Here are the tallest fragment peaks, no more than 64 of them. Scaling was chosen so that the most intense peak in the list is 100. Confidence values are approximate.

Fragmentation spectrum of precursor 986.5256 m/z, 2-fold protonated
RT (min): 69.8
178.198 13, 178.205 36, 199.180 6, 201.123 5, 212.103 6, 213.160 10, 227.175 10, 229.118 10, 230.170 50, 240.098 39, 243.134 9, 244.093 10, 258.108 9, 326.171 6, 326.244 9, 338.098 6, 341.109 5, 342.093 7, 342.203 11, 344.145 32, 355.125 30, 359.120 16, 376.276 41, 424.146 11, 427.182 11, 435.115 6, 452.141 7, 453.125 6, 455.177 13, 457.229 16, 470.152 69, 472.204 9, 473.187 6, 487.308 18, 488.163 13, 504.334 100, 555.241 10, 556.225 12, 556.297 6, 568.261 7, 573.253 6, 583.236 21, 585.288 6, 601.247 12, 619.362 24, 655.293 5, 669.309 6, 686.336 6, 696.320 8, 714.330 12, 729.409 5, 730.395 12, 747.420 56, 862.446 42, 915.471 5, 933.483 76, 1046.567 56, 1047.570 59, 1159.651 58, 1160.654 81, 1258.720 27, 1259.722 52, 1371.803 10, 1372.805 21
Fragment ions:
mz,ion
376.276,y1
504.334,y2
619.362,y3
747.420,y4
862.446,y5
933.483,y6
1046.567,y7
1159.651,y8
1258.720,y9
1371.803,y10
258.108,b2
488.163,b4
601.247,b5
714.330,b6
487.308,y2-NH3
729.409,y4-H2O
730.395,y4-NH3
915.471,y6-H2O
240.098,b2-H2O
355.125,b3-H2O
470.152,b4-H2O
583.236,b5-H2O
696.320,b6-H2O
573.253,a5
686.336,a6
199.180,internal LL-CO
201.123,internal DL-CO
213.160,internal LV
227.175,internal LL
229.118,internal DL
244.093,internal QD
326.244,internal LLV
342.203,internal DLL
344.145,internal DDL
359.120,internal QDD
457.229,internal DDLL
472.204,internal QDDL
230.170,whole tag
1047.570,y7 M+1
1160.654,y8 M+1
Candidate sequences:
1. EQDDLLVLLADQDQK[+229.1629], probability 99%
Calculated mass: 1971.0363 Da
Mass error: +0.2 ppm
Cleavages seen: 12 of 14
Source protein: General vesicular transport factor p115 (Uso1, Q9Z1Z0)
Location: 905-919
Protein's organism: Mus musculus
Observed mass: 1971.037 Da

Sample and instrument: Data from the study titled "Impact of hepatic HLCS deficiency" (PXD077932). The biological source of the sample is Mus musculus. Sample conditions: run type: fraction series; material: liver; genotype: Hlcs floxed; time: 24 h fasted; tmt mix: eGFP-injected control and iCre-injected Hlcs liver knockout; fraction: 23. Proteins were subjected to digestion with trypsin. MS/MS on Orbitrap Fusion Lumos, fragmentation by HCD.